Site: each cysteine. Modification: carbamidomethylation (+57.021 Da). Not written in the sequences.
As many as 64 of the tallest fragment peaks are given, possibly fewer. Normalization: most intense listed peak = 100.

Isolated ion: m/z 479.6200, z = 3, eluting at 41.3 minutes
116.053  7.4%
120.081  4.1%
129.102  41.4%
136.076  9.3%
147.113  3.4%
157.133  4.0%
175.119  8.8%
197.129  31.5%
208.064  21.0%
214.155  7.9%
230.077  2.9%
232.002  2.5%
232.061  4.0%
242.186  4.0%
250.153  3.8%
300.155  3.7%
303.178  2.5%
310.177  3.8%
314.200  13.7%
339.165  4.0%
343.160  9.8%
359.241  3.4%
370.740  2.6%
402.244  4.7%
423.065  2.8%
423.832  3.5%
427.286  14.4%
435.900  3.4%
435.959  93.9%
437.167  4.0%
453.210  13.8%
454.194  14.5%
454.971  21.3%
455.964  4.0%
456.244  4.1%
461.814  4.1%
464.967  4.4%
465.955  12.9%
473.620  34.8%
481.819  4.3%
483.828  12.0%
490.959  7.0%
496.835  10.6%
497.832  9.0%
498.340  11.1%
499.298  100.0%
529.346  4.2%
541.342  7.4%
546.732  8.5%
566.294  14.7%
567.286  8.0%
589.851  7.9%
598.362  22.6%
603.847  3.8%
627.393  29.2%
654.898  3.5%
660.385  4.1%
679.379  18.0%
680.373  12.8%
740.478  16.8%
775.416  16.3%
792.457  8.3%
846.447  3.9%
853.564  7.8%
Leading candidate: QLNDLLIKPVQR
Conf.: 90%
Close rivals: none
Mods: none | Mass error: -9.0 ppm | Bond coverage: 11 of 11 | Neutral mass: 1435.838 Da | Order not shown by the fragments: none
Ions assigned:
175.119  y1
197.129  int(PV)
214.155  a2
230.077  int(ND)
242.186  int(IK)
250.153  y4++
303.178  y2
314.200  y5++
339.165  b3-NH3
343.160  int(LND)
370.740  y6++
402.244  y3
427.286  y7++
453.210  b4-H2O
454.194  b4-NH3
456.244  int(LNDL)
473.620  precursor-H2O+++
483.828  y8++
499.298  y4
541.342  y9++
566.294  b5-H2O
589.851  y10-NH3++
598.362  y10++
627.393  y5
654.898  y11++
679.379  b6-H2O
740.478  y6
792.457  b7-H2O
853.564  y7

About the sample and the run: Sample species: Homo sapiens. These are HCD spectra.